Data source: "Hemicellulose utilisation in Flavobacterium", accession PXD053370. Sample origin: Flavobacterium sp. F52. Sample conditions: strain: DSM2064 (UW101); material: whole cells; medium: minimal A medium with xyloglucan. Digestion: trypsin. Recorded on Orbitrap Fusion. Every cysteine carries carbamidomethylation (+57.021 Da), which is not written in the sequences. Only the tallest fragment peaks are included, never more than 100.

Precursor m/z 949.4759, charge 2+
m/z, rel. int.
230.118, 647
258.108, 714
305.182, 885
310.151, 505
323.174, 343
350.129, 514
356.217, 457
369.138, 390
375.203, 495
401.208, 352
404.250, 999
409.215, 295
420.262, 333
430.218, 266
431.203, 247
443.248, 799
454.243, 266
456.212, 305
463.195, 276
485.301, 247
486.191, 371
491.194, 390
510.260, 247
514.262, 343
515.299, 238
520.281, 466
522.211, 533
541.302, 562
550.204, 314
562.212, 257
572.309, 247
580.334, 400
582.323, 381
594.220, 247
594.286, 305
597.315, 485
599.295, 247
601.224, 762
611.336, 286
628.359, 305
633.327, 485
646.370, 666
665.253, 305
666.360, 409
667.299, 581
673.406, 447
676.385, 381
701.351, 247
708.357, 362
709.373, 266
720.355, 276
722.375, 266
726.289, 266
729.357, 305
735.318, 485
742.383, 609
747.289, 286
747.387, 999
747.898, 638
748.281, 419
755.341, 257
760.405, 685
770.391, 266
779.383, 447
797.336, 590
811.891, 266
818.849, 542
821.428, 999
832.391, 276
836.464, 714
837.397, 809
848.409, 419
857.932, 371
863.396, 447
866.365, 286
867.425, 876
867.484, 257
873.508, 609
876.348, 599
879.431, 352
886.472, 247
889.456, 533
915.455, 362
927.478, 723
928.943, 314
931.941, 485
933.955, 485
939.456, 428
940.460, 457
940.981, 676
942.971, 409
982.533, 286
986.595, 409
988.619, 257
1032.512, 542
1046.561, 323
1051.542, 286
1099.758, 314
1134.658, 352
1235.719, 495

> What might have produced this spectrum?
1. EQEYNTFLLNELVSAK, probability 99%

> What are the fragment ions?
404.25 is y4; 305.18 is y3; 258.11 is b2; 760.41 is y7; 940.98 is prec-NH3 2+; 646.37 is y6; 747.90 is y13-NH3 2+; 873.51 is y8; 940.46 is prec-H2O 2+; 748.28 is b6-NH3; 666.36 is y12-NH3 2+; 986.60 is y9; 369.14 is b3-H2O; 550.20 is b4; 628.36 is y6-H2O; 747.29 is b6-H2O

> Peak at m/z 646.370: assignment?
Assignment for m/z 646.370: y6, i.e. the last 6 residues (ELVSAK), charge 1+.

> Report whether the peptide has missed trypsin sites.
None.

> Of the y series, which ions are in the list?
y3, y4, y6, y7, y8 and y9.

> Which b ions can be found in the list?
b2 and b4.